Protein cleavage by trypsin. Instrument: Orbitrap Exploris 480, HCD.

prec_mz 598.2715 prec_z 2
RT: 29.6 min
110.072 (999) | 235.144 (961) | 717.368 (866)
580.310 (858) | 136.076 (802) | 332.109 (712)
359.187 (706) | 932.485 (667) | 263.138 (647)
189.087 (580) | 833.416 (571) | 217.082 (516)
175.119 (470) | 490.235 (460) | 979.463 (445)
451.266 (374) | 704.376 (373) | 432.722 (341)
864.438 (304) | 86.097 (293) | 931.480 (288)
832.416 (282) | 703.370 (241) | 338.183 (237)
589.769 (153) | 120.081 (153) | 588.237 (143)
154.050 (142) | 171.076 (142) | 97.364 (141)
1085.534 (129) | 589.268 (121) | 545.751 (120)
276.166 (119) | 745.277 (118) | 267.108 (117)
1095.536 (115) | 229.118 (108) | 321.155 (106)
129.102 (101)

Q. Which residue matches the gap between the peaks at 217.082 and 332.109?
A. The distance between the peaks is 115.027, which fits the residue mass of aspartate (D), 115.027.

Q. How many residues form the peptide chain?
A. It has 9 residues.

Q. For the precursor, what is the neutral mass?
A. 1194.528 Da, calculated as (m/z − 1.00728) × 2.

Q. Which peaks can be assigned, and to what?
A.
175.12  y1 +R
338.18  y2 +Y
451.27  y3 +I
580.31  y4 +E
717.37  y5 +H
359.19  y5++
864.44  y6 +F
432.72  y6++
979.46  y7 +D
490.24  y7++
217.08  b2 +SE
332.11  b3 +D
745.28  b6 +FHE
321.16  y2-NH3
545.75  y8-H2O++
189.09  a2
589.27  precursor-H2O++
267.11  HE internal
86.10  imm(L/I)
110.07  imm(H)
120.08  imm(F)
136.08  imm(Y)
589.77  precursor-H2O++ M+1

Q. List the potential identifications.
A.
- SEDFHEIYR (prob. 99%)

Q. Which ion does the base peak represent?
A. Peak m/z 110.072 -> imm(H): the immonium ion of histidine.

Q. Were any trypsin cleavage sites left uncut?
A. None.

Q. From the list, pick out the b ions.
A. b2, b3 and b6.

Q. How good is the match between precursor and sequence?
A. From the calculated m/z, 598.2726, an error of -1.8 ppm follows.